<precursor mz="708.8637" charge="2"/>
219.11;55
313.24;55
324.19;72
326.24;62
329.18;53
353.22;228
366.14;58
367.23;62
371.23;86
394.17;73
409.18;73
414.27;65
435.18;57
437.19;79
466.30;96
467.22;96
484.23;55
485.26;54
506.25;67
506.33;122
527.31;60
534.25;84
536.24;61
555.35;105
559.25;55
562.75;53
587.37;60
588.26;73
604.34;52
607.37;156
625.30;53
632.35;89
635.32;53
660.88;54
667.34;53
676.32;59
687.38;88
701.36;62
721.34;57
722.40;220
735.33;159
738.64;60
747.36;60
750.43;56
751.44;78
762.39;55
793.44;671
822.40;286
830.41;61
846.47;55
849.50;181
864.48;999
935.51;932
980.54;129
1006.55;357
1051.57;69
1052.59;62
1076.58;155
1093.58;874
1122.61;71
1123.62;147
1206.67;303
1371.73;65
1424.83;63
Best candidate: YMAAMVYVVELK
Assignment confidence: 90%
Alternative assignments: none close
PTMs: none
Molecular formula: C66H105N13O17S2
Calculated mass: 1415.7193 Da
Residues whose order the peaks leave open: Y1-M2, V8-K12
Peak identities: 366.14 -> b3; 371.23 -> y3-H2O; 587.37 -> y5; 750.43 -> y6; 849.50 -> y7; 980.54 -> y8; 1051.57 -> y9; 1122.61 -> y10

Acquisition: Proteolysis: trypsin. The mass spectrometer used for acquisition was timsTOF Pro.